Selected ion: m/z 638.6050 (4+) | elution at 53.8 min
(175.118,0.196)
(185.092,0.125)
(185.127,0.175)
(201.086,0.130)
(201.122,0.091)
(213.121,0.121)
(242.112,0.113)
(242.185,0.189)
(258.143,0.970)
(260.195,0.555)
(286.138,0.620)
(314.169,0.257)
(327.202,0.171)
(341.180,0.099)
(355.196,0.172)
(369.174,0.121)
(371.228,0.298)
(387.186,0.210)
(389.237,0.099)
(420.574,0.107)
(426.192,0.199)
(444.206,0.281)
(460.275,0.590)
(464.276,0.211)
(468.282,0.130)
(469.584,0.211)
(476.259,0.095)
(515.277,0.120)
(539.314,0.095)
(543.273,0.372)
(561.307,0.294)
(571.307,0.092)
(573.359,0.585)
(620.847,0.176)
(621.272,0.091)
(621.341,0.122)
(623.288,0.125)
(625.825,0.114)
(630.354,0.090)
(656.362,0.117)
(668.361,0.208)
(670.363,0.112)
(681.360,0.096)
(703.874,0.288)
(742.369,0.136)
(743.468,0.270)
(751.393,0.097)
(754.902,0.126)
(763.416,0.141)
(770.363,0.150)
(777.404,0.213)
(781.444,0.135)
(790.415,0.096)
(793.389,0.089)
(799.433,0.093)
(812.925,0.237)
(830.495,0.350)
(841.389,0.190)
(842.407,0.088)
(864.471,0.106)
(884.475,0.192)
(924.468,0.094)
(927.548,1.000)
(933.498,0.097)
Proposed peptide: [Carbamidomethyl]-VETGVIKPGIHAM[Oxidation]FAPSGIIAEIK (possible, 60%); alternatively [Carbamidomethyl]-VETGVIKP[Oxidation]GIHAMFAPSGIIAEIK (unlikely, 10%)
Neutral mass: 2550.391 Da
Interpreted peaks for the first candidate:
y2: 260.195
y3: 389.237
y4: 460.275
y5: 573.359
y7: 743.468
y8: 830.495
y9: 927.548
y9 2+: 464.276
y17 2+: 884.475
b2: 286.138
b3: 387.186
b4: 444.206
b5: 543.273
b6: 656.362
b12 2+: 630.354
b12 3+: 420.574
b13 2+: 703.874
b13 3+: 469.584
b14 2+: 777.404
b15 2+: 812.925
y2-H2O: 242.185
y3-H2O: 371.228
b3-H2O: 369.174
b4-H2O: 426.192
b8-NH3: 864.471
b18-H2O 2+: 924.468
a2: 258.143
a5: 515.277
internal-PS: 185.092
internal-IA: 185.127
internal-AE: 201.086
internal-PSG: 242.112
internal-IAE: 314.169
internal-PSGI: 355.196
internal-PSGII: 468.282
internal-PGIHA: 476.259
internal-PSGIIA: 539.314

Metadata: The biological source of the sample is Phaeodactylum tricornutum. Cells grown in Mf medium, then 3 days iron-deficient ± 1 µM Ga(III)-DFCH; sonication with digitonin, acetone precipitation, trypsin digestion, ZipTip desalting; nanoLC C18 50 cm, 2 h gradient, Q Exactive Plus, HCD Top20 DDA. Sample conditions: material: cells. Digestion enzyme: trypsin. Recorded on Q Exactive Plus.